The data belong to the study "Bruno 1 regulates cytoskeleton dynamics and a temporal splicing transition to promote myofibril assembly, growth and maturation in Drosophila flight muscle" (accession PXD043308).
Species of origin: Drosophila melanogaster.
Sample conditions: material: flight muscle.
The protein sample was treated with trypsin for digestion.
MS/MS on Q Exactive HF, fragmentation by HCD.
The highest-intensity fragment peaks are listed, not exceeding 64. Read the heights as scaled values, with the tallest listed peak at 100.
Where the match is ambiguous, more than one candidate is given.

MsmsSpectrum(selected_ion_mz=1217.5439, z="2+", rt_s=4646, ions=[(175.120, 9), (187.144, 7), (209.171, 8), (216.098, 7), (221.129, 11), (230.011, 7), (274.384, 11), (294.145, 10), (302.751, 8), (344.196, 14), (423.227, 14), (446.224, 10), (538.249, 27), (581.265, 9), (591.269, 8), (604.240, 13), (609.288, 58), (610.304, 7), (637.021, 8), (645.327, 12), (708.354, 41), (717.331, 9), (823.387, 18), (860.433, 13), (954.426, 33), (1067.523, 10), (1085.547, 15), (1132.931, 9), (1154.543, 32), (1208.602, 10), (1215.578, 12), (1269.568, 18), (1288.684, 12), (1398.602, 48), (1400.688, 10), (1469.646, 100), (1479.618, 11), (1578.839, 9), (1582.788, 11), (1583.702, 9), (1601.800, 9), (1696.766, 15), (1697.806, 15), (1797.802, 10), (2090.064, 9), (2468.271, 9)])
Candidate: FTIDC[+57.0215]TNIAEDSIMDVADFEK (firm)
Precursor mass error: +0.7 ppm; Backbone bonds with an ion: 13 of 20; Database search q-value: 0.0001; Source protein: Large ribosomal subunit protein eL22 (RpL22, P50887); Species: Drosophila melanogaster; Neutral mass: 2433.073 Da
Ion assignments: 1469.646 [y13]; 609.288 [y5]; 1398.602 [y12]; 708.354 [y6]; 954.426 [y8]; 1154.543 [y10]; 538.249 [y4]; 823.387 [y7]; 1269.568 [y11]; 1696.766 [y15]; 423.227 [y3]; 344.196 [b3-H2O]; 221.129 [a2]; 1797.802 [y16]; 1067.523 [y9]; 591.269 [y5-H2O]; 216.098 [int TN]